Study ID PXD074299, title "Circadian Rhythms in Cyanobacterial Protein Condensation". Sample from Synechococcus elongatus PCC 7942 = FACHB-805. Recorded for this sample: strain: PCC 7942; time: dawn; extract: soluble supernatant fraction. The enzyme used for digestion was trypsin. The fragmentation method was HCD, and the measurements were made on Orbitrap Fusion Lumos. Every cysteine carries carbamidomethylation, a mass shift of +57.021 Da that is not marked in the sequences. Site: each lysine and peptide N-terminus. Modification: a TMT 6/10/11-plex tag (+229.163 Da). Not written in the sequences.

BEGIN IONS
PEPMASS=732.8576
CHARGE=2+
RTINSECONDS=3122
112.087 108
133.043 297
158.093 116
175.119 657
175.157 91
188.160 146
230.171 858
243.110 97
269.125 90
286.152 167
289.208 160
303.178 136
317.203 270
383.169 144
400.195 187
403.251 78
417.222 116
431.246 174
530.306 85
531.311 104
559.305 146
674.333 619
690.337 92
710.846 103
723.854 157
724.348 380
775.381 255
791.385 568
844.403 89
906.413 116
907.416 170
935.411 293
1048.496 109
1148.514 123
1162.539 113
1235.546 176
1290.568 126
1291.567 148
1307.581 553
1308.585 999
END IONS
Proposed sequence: SNQDTCLNQR
Confidence: near certain, 99%
Chemical formula: C54[13C]4H98N19[15N]O22S | Mass error: +1.1 ppm | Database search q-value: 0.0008 | Precursor neutral mass: 1463.701 Da | Order taken from the database: none
Fragment assignments:
230.171,whole tag
175.119,y1
674.333,b4
791.385,y6
724.348,prec-17^2
133.043,imm(C(cam))
935.411,b6
317.203,b1
775.381,b5
400.195,y3-17
431.246,b2
907.416,a6
286.152,y2-17
289.208,a1
723.854,prec-18^2
559.305,b3
303.178,y2
1148.514,y9
158.093,y1-17
417.222,y3
906.413,y7
1162.539,b8
1048.496,b7
112.087,imm(R-17)
531.311,a3
243.110,internal NQ
690.337,y5
530.306,y4
403.251,a2